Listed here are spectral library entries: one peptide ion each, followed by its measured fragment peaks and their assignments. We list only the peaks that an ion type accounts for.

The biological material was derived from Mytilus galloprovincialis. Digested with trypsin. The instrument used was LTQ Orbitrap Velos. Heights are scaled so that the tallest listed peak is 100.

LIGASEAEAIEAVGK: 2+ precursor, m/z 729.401
129.10  9 <y1-H2O>
130.09  4 <y1-NH3>
147.11  9 <y1>
186.12  8 <y2-H2O>
198.09  20 <int GAS-H2O>
199.18  100 <a2>
204.13  40 <y2>
216.10  9 <int GAS>
227.18  21 <b2>
242.15  5 <int IGA>
270.11  16 <int ASE-H2O>
272.13  18 <int AEA>
284.20  18 <b3>
288.12  18 <int ASE>
303.20  9 <y3>
312.12  6 <int EAE-H2O>
314.17  11 <int EAI>
330.13  5 <int EAE>
374.24  11 <y4>
385.21  7 <int AEAI>
401.17  6 <int EAEA>
503.29  9 <y5>
687.41  5 <y7>
1231.62  7 <y13>
Match confidence: 99%

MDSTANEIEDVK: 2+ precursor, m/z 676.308
104.05  13 <Imm-M>
129.10  18 <y1-H2O>
130.09  21 <y1-NH3>
147.11  56 <y1>
219.08  69 <a2>
229.16  12 <y2-NH3>
246.18  85 <y2>
247.08  100 <b2>
287.14  12 <int TAN>
315.13  42 <int ANE>
316.10  25 <b3-H2O>
334.11  19 <b3>
340.15  10 <int IED-H2O>
358.16  26 <int IED>
361.21  28 <y3>
416.18  10 <int TANE>
472.24  15 <y4-H2O>
490.25  34 <y4>
603.34  26 <y5>
732.38  11 <y6>
846.42  24 <y7>
917.46  24 <y8>
1105.54  15 <y10>
Match confidence: 99%